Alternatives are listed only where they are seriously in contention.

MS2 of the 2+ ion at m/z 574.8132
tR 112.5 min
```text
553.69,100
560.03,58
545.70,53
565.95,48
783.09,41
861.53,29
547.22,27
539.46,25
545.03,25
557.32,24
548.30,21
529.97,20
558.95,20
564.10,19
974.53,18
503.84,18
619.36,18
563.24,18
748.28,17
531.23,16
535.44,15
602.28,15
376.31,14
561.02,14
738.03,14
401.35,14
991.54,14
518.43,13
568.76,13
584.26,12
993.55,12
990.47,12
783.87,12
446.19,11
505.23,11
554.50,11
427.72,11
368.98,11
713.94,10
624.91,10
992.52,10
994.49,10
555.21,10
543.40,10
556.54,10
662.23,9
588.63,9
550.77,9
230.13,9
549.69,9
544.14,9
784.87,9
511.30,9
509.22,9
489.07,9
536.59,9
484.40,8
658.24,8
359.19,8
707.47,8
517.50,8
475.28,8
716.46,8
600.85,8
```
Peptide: [TMT6plex]-EMEELLR (confidence 90%)
PTMs: a TMT 6/10/11-plex tag on the N-terminus; Molecular formula: C46[13C]4H86N11[15N]O16S; Bond coverage: 5 of 6; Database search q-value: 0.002; Organism: Mus musculus
Labelled peaks: precursor-H2O++ (565.95) | b5 (861.53) | b6 (974.53) | b3 (619.36) | b4 (748.28) | y3 (401.35) | b1 (359.19)

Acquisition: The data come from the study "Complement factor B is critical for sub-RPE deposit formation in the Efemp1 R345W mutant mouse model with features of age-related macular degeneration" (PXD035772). Taxonomy: Mus musculus. The study tests whether alternative complement pathway factor B (Cfb) is needed for sub-RPE deposit formation in Efemp1 R345W knock-in mice, a model with features of age-related macular degeneration. Eye proteomes from aged mice of different genotypes were compared by TMT11 multiplexed quantitative proteomics. All runs are fractions of one pooled labelled sample. The proteins had been digested by trypsin. Spectra were acquired by CID fragmentation; the instrument was Orbitrap Fusion Lumos. Low-resolution MS/MS; allow 0.5 m/z on fragment masses.